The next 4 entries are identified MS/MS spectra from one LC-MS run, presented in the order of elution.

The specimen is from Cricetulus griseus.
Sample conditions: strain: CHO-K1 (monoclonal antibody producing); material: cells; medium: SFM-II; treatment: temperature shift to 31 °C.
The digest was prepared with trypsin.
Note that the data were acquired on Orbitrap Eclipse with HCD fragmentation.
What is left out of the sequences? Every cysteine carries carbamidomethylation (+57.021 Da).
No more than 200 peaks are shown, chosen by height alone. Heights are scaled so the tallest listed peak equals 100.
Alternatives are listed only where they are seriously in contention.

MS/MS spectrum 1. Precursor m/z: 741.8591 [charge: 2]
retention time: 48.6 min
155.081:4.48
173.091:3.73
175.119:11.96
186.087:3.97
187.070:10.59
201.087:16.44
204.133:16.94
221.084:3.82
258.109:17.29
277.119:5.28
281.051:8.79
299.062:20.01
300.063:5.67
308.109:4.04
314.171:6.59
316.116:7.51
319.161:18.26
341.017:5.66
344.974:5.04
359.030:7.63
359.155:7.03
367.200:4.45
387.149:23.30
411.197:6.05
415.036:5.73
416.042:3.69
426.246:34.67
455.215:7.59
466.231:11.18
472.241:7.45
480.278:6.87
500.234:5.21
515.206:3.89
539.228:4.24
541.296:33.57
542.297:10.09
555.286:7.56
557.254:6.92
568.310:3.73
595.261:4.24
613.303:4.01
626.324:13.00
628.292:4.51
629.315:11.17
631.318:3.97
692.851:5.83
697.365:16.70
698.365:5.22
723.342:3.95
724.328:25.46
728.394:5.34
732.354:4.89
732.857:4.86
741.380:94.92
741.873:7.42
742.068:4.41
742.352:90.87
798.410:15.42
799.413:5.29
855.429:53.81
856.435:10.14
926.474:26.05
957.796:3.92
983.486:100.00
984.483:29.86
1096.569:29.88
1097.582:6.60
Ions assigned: 175.119: y1 +R, 426.246: y4 +PGP, 555.286: y5 +E, 626.324: y6 +A, 697.365: y7 +A, 798.410: y8 +T, 855.429: y9 +G, 926.474: y10 +A, 983.486: y11 +G, 1096.569: y12 +L, 613.303: y13²⁺ +E, 187.070: b2 +AD, 258.109: b3 +A, 387.149: b4 +E, 500.234: b5 +L, 557.254: b6 +G, 628.292: b7 +A, 359.155: a4, 472.241: a5, 155.081: internal-PG, 173.091: internal-TA, 186.087: internal-GAG, 201.087: internal-AE, 314.171: internal-AEL, 698.365: y7 iso1, 799.413: y8 iso1, 856.435: y9 iso1, 984.483: y11 iso1, 1097.582: y12 iso1
Possible sequences: {"ADAELGAGTAAEPGPR": "very strong, 99%"}
Precursor error: -5.0 ppm
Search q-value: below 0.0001
Measured neutral mass: 1481.704 Da

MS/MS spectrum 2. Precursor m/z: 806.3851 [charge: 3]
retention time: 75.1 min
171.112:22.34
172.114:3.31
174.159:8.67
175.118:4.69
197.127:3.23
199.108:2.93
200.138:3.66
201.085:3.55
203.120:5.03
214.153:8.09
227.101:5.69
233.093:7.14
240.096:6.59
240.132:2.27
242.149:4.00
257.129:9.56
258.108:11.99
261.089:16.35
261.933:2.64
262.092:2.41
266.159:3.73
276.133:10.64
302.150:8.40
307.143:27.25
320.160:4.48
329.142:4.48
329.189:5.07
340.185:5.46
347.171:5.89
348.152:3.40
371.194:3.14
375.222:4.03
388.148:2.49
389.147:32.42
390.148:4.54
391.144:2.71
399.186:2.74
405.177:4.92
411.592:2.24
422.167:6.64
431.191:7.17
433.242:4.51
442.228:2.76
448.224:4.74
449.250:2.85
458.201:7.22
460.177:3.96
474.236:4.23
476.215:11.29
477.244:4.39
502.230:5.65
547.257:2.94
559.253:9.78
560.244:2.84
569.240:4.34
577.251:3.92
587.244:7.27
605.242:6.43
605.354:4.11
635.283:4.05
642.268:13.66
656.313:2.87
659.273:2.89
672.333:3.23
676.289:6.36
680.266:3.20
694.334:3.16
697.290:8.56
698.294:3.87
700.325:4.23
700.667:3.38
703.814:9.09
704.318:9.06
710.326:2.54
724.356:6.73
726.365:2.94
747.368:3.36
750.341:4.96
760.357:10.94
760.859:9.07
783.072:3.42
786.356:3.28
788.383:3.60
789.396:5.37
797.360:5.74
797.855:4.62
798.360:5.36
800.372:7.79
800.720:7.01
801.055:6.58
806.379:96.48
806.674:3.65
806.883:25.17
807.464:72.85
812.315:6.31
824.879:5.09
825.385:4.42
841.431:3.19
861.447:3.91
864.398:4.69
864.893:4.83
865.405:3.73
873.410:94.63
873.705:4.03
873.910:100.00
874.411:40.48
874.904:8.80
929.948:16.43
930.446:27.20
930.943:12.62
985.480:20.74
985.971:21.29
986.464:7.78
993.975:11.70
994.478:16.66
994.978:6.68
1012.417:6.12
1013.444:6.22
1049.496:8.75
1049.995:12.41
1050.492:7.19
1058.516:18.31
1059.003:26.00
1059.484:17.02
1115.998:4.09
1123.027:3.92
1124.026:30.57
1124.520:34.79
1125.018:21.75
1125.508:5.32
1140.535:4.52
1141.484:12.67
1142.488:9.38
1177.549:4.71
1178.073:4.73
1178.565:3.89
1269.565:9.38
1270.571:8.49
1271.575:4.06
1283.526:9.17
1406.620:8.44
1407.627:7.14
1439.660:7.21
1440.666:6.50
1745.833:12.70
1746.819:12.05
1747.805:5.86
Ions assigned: 307.143: y2 +CK, 422.167: y3 +D, 569.240: y4 +F, 697.290: y5 +Q, 812.315: y6 +D, 1012.417: y8 +SL, 1141.484: y9 +E, 1269.565: y10 +K, 635.283: y10²⁺, 1406.620: y11 +H, 703.814: y11²⁺, 760.357: y12²⁺ +I, 824.879: y13²⁺ +E, 1745.833: y14 +P, 873.410: y14²⁺, 929.948: y15²⁺ +I, 993.975: y16²⁺ +Q, 1058.516: y17²⁺ +E, 1124.026: y18²⁺ +M, 171.112: b2 +AV, 302.150: b3 +M, 431.191: b4 +E, 559.253: b5 +Q, 672.333: b6 +I, 680.266: y5-NH3, 864.398: y14-H2O²⁺, 985.480: y16-NH3²⁺, 1049.496: y17-H2O²⁺, 1049.995: y17-NH3²⁺, 994.478: b9-NH3, 800.372: parent-H2O³⁺, 800.720: parent-NH3³⁺, 806.379: parent³⁺, 199.108: internal-PE-CO, 214.153: internal-QI-CO, 227.101: internal-PE, 233.093: internal-ME-CO, 240.096: internal-EQ-H2O, 242.149: internal-QI, 258.108: internal-EQ, 261.089: internal-ME, 266.159: internal-HK, 276.133: internal-QF, 340.185: internal-IPE, 389.147: internal-MEQ, 477.244: internal-PEIH, 502.230: internal-MEQI, 172.114: b2 iso1, 262.092: internal-ME iso1, 390.148: internal-MEQ iso1, 698.294: y5 iso1, 704.318: y11²⁺ iso1, 760.859: y12²⁺ iso1, 801.055: parent-NH3³⁺ iso1, 825.385: y13²⁺ iso1, 864.893: y14-H2O²⁺ iso1, 873.910: y14²⁺ iso1, 874.411: y14²⁺ iso2, 930.446: y15²⁺ iso1, 930.943: y15²⁺ iso2, 1050.492: y17-NH3²⁺ iso1, 1124.520: y18²⁺ iso1, 1125.018: y18²⁺ iso2, 1142.488: y9 iso1, 1270.571: y10 iso1, 1271.575: y10 iso2, 1407.627: y11 iso1
Possible sequences: {"AVMEQIPEIHKESLDQFDCK": "very strong, 99%"}
Precursor error: -2.8 ppm
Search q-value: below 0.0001
Measured neutral mass: 2416.133 Da

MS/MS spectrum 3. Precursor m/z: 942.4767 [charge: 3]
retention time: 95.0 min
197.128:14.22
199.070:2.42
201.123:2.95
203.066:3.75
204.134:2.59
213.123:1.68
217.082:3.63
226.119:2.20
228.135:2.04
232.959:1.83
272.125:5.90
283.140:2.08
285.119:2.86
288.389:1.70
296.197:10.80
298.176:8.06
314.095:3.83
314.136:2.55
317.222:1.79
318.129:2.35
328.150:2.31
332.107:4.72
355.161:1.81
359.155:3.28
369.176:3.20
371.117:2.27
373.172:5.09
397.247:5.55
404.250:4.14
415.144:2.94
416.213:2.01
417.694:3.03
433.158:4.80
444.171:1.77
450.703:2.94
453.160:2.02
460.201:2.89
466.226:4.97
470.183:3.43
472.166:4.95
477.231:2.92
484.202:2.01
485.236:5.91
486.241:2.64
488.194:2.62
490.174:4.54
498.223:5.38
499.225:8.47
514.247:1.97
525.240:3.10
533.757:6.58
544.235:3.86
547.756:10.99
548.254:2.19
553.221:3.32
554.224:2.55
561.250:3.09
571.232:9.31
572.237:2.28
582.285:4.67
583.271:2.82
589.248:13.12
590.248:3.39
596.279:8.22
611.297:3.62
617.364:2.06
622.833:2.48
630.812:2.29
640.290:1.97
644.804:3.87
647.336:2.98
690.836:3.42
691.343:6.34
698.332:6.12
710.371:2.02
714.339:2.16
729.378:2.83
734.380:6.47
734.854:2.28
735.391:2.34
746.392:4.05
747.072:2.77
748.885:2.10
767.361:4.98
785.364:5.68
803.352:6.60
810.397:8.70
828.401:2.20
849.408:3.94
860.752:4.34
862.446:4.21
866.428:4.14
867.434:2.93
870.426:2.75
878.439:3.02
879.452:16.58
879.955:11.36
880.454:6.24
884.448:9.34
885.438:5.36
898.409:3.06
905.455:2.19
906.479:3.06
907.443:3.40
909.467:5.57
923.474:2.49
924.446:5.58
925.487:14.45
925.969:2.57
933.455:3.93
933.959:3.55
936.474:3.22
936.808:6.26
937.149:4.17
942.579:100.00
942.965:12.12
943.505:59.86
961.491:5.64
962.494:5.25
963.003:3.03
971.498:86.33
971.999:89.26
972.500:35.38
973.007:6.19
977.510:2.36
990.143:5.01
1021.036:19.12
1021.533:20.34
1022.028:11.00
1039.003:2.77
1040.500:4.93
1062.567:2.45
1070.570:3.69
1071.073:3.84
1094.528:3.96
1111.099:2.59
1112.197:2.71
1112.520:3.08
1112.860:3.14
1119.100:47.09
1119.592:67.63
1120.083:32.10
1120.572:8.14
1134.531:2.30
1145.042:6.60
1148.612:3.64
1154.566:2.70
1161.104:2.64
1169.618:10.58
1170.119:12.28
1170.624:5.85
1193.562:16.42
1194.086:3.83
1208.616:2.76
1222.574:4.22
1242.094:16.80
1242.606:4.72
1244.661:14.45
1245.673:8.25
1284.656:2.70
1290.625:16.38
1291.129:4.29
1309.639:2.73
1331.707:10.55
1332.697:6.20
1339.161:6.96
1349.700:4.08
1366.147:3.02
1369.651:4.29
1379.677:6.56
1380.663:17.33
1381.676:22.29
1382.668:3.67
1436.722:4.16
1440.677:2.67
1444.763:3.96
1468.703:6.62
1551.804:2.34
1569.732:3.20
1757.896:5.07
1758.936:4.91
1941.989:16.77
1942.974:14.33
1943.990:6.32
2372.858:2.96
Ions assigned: 204.134: y2 +GK, 317.222: y3 +L, 404.250: y4 +S, 734.380: y7 +CGL, 849.408: y8 +D, 977.510: y9 +K, 1244.661: y12 +PGL, 622.833: y12²⁺, 1331.707: y13 +S, 1444.763: y14 +I, 1757.896: y17 +PSE, 879.452: y17²⁺, 1941.989: y19 +PS, 971.498: y19²⁺, 1021.036: y20²⁺ +V, 1070.570: y21²⁺ +V, 1119.100: y22²⁺ +P, 1169.618: y23²⁺ +T, 923.474: y27³⁺, 272.125: b3 +GVD, 359.155: b4 +S, 488.194: b5 +E, 589.248: b6 +T, 785.364: b8 +PV, 884.448: b9 +V, 1381.676: b14, 1161.104: y23-NH3²⁺, 470.183: b5-H2O, 571.232: b6-H2O, 767.361: b8-H2O, 866.428: b9-H2O, 460.201: a5, 561.250: a6, 936.474: parent-H2O³⁺, 936.808: parent-NH3³⁺, 197.128: internal-PV, 199.070: internal-SE-H2O, 201.123: internal-IS, 203.066: internal-DS, 217.082: internal-SE, 296.197: internal-PVV, 298.176: internal-TPV, 314.095: internal-DSE-H2O, 314.136: internal-PSE, 318.129: internal-SET, 328.150: internal-ETP, 332.107: internal-DSE, 369.176: internal-PSPS, 397.247: internal-TPVV, 433.158: internal-DSET, 514.247: internal-PSEIS, 572.237: b6-H2O iso1, 590.248: b6 iso1, 867.434: b9-H2O iso1, 879.955: y17²⁺ iso1, 880.454: y17²⁺ iso2, 937.149: parent-NH3³⁺ iso1, 971.999: y19²⁺ iso1, 972.500: y19²⁺ iso2, 973.007: y19²⁺ iso3, 1021.533: y20²⁺ iso1, 1022.028: y20²⁺ iso2, 1071.073: y21²⁺ iso1, 1119.592: y22²⁺ iso1, 1170.119: y23²⁺ iso1, 1170.624: y23²⁺ iso2, 1245.673: y12 iso1, 1382.668: b14 iso1
Possible sequences: {"GVDSETPVVPSPSEISPGLKDCGLSLGK": "very strong, 99%"}
Precursor error: -2.9 ppm
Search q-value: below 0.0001
Measured neutral mass: 2824.408 Da
Looks chimeric with: YGPQYGHPPPPPPPPDYGPHADSPVLMVYGLDQSK (4+), giving 477.231: y4, 647.336: y6, 810.397: y7, 909.467: y8, 1040.500: y9

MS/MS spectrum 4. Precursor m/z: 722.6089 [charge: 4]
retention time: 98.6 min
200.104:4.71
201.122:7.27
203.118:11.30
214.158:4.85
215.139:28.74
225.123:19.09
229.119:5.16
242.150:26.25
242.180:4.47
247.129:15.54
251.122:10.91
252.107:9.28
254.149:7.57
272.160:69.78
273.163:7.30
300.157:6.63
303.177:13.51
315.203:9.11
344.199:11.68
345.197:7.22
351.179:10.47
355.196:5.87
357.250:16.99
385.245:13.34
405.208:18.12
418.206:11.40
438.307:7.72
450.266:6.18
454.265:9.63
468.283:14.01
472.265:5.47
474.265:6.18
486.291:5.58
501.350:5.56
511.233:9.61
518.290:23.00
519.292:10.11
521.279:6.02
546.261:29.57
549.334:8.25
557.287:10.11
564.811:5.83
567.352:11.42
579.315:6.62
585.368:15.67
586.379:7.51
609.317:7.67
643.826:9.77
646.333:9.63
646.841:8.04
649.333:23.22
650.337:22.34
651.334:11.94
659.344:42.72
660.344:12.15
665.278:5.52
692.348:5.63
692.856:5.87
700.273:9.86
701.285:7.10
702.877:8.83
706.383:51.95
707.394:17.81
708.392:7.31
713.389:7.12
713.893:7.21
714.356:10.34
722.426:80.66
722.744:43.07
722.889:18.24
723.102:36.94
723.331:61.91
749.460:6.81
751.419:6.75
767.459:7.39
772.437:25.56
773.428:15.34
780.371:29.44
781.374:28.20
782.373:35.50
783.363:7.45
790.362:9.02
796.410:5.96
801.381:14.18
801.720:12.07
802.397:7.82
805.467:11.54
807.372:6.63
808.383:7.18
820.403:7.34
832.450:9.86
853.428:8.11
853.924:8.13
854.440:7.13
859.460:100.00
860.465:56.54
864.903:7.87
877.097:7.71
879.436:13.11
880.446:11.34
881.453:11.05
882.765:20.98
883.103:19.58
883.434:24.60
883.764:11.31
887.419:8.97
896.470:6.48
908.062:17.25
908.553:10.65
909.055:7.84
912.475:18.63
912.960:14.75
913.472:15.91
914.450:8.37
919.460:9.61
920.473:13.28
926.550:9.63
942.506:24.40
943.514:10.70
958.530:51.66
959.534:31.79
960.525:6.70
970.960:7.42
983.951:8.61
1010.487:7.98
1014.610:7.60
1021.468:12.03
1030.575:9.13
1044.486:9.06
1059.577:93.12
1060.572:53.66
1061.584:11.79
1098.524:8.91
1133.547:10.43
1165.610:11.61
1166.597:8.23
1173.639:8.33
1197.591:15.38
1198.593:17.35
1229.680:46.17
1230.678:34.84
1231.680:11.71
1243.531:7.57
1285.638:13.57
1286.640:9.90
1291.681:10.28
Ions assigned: 706.383: y6, 805.467: y7 +V, 942.506: y8 +H, 564.811: y10²⁺ +SV, 1291.681: y11 +Y, 646.333: y11²⁺, 702.877: y12²⁺ +I, 853.428: y15²⁺ +DDA, 801.381: y21³⁺, 882.765: y23³⁺ +PF, 242.150: b2 +LQ, 225.123: b2-NH3, 692.348: b6-H2O, 790.362: b14-NH3²⁺, 214.158: a2, 801.720: y21³⁺ iso1, 853.924: y15²⁺ iso1, 883.103: y23³⁺ iso1, 883.434: y23³⁺ iso2, 883.764: y23³⁺ iso3, 943.514: y8 iso1
Possible sequences: {"LQPFHSTELEDDAIYSVHVPTGLYR": "strong, 90%"}
Precursor error: -4.3 ppm
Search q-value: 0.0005
Measured neutral mass: 2886.406 Da
Looks chimeric with: TLGLTVSLIQDAGR (2+), giving 215.139: b2, 272.160: b3, 303.177: y3, 385.245: b4, 486.291: b5, 546.261: y5, 659.344: y6, 859.460: y8, 958.530: y9, 1059.577: y10, 1229.680: y12